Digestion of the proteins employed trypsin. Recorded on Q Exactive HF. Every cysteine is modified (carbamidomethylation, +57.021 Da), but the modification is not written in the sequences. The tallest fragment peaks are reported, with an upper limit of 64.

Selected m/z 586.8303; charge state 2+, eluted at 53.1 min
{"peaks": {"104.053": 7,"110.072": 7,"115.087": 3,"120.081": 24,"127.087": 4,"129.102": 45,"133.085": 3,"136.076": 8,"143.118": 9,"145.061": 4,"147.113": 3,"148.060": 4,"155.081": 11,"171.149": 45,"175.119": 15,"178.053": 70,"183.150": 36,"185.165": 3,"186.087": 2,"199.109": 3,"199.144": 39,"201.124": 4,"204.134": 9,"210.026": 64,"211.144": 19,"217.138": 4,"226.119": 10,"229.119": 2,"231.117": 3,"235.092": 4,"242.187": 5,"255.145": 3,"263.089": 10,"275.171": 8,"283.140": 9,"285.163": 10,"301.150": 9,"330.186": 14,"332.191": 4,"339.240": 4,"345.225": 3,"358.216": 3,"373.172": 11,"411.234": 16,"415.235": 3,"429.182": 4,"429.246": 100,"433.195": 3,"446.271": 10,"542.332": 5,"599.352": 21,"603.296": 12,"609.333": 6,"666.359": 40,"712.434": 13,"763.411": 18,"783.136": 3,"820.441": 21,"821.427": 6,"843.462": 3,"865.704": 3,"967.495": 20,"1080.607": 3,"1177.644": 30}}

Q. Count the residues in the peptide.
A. Residue count: 12.

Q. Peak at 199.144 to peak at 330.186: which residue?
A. Gap 131.042: methionine (M), residue mass 131.040.

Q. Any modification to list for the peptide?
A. No, none to report.

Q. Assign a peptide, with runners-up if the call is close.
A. VVMMIGLPGAGK
Chance of being right: 0.99

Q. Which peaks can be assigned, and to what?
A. 104.05 = immonium M, 129.10 = y1-H2O, 147.11 = y1, 171.15 = a2, 186.09 = internal GAG, 199.14 = b2, 204.13 = y2, 226.12 = internal PGA, 275.17 = y3, 283.14 = internal PGAG, 330.19 = b3, 332.19 = y4, 415.24 = internal MIGL, 429.25 = y5, 433.20 = internal MMIG, 542.33 = y6, 599.35 = y7, 712.43 = y8, 843.46 = y9

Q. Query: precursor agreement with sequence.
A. The calculated m/z comes out at 586.8301, for an error of +0.3 ppm.

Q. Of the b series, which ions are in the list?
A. b2 and b3.

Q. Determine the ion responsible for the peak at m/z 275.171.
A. m/z: 275.171 | Ion: y3 | Description: the last 3 residues (AGK), charge 1+